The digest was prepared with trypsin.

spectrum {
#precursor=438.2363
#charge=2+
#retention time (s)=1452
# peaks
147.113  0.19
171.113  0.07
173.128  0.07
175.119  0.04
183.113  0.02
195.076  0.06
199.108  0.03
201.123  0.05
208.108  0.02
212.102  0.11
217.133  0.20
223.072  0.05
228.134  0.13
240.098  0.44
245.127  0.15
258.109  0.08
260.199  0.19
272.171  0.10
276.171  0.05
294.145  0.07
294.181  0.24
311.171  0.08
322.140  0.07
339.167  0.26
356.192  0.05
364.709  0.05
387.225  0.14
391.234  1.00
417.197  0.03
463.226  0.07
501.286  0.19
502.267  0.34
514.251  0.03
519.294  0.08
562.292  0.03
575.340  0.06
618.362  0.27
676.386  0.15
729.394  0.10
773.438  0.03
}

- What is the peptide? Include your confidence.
  EQVQPFK
Probability: 0.99
Other candidates: none

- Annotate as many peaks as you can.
  391.234,y3
240.098,b2-H2O
502.267,y4-NH3
618.362,y5
339.167,b3-H2O
294.181,y2
217.133,int PF-CO
147.113,y1
501.286,y4-H2O
245.127,int PF
228.134,int QV
729.394,y6-NH3
258.109,b2
519.294,y4
276.171,y2-H2O
356.192,int QVQ